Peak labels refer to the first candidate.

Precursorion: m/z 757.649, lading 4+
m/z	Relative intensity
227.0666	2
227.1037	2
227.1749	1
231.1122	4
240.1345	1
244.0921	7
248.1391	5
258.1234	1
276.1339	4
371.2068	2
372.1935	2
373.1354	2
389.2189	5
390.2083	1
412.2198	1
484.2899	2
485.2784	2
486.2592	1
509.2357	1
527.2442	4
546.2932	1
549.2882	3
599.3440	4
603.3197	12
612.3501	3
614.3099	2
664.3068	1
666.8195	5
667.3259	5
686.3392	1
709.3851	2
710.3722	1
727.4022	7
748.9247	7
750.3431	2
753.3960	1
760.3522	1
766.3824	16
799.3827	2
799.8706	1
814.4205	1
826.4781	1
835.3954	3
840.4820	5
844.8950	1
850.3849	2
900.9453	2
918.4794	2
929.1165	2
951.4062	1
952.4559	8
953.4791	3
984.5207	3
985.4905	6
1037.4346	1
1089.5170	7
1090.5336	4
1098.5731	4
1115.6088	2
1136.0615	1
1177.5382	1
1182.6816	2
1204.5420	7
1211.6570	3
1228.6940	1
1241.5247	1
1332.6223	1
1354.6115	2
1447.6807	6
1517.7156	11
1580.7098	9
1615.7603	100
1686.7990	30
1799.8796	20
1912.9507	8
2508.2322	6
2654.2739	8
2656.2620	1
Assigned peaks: y3 +QSR at 390.2083 | y5 +GV at 546.2932 | y6 +G at 603.3197 | y7 +Y at 766.3824 | y8 +W at 952.4559 | y9 +H at 1089.5170 | y10 +D at 1204.5420 | y11 +K at 1332.6223 | y11(2+) at 666.8195 | y12 +D at 1447.6807 | y14 +PA at 1615.7603 | y15 +A at 1686.7990 | y16 +L at 1799.8796 | y17 +L at 1912.9507 | b2 +QF at 276.1339 | b3 +I at 389.2189 | b9 at 1115.6088 | b10 +L at 1228.6940 | y14-H2O(2+) at 799.3827 | y14-NH3(2+) at 799.8706 | y15-NH3(2+) at 835.3954 | y22-H2O at 2508.2322 | b2-H2O at 258.1234 | b3-H2O at 371.2068 | b3-NH3 at 372.1935 | b4-H2O at 484.2899 | b4-NH3 at 485.2784 | b5-H2O at 612.3501 | b8-H2O at 984.5207 | b8-NH3 at 985.4905 | b9-NH3 at 1098.5731 | b10-NH3 at 1211.6570 | a2 at 248.1391 | precursor-NH3(4+) at 753.3960 | internal-II at 227.1749 | internal-APA at 240.1345 | internal-PADK at 412.2198 | internal-PADKD at 527.2442 | internal-PADKDH at 664.3068 | y11(2+)+i at 667.3259
Peptide call: QFIIQKEDLLLAPADKDHWYGGVQSR
How sure: high, 99%
PTMs: none | Chemical formula: C138H211N37O40 | Theoretical neutral mass: 3026.5614 Da | Explained intensity: 72% | Cleavages seen: 15 of 25 | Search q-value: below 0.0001 | Protein: Peptidase A1 domain-containing protein (SMACR_07843, A0A8S8ZLD4) | Location: 388-413 | Order not shown by the fragments: Q1-F2, I4-L9, P13-A14, G22-V23, Q24-R26

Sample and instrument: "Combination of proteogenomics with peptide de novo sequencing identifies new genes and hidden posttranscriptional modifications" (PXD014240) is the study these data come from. The sample is from Sordaria macrospora. Experimental condition: strain: R19027 (wild type); genotype: wild type; genome: PRJNA391581; material: mycelium; time: 7 days; medium: BMM liquid medium; method: trypsin digestion, pH 8. The digestion used trypsin.